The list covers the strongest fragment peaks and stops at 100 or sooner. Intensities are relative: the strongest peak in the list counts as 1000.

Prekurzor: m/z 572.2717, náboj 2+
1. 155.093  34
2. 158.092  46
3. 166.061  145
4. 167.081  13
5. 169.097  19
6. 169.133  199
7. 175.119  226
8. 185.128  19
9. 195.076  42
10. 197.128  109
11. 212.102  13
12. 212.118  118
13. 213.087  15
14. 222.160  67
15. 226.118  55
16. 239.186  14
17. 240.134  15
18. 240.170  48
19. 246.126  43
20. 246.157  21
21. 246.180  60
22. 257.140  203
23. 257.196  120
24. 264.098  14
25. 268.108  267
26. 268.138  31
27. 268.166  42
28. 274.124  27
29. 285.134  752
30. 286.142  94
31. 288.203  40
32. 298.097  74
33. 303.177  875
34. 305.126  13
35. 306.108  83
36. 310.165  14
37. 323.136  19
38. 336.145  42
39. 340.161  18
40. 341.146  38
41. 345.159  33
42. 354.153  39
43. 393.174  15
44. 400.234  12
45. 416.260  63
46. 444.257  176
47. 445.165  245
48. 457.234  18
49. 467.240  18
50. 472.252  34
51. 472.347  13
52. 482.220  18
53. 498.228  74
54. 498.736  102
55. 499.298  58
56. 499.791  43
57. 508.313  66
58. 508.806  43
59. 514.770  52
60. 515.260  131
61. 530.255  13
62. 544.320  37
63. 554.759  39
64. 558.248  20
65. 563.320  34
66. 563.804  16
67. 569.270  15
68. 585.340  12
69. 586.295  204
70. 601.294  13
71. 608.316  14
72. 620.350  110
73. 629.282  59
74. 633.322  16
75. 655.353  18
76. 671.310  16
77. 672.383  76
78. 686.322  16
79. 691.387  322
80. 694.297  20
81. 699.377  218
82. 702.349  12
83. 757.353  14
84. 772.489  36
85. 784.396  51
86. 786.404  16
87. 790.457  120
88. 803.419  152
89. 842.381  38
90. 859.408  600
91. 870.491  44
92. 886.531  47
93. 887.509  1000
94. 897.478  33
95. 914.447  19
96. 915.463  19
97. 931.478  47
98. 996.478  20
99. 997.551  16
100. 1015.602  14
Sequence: FHC[+57.0215]IAPDQR [high, 99%]
Precursor error: -0.2 ppm | Share of listed intensity explained: 46% | Bonds covered: 7 of 8 | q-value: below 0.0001 | Protein match: Hydrolase, alpha/beta fold family (SPO1258, Q5LU02) | Position in protein: 52-60 | Neutral mass: 1142.529 Da | Order not fixed by the main ion series: P6-D7
Matched peaks: 158.092 = y1-NH3, 169.097 = AP internal, 175.119 = y1, 185.128 = IA internal, 213.087 = PD internal, 246.126 = C[+57.0215]I-CO internal, 257.140 = a2, 274.124 = C[+57.0215]I internal, 285.134 = b2, 298.097 = HC[+57.0215] internal, 303.177 = y2, 341.146 = PDQ internal, 345.159 = C[+57.0215]IA internal, 445.165 = b3, 482.220 = HC[+57.0215]IA internal, 498.228 = y4-NH3, 498.736 = y8^2+, 515.260 = y4, 530.255 = a4, 558.248 = b4, 569.270 = y5-NH3, 586.295 = y5, 601.294 = a5, 629.282 = b5, 699.377 = y6, 842.381 = y7-NH3, 859.408 = y7
Probable co-eluting peptide: NPQMQQQLR (2+), giving 212.102 = b2, 288.203 = y2, 340.161 = b3, 416.260 = y3, 544.320 = y4, 672.383 = y5, 803.419 = y6, 931.478 = y7

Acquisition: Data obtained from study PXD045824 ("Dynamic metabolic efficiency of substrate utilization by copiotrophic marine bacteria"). Organisms in this study: Alteromonas macleodii and Ruegeria pomeroyi DSS-3. Experimental condition: strain: DSS-3; material: cells; medium: acetate. For digestion, trypsin was used. Source instrument: Orbitrap Fusion.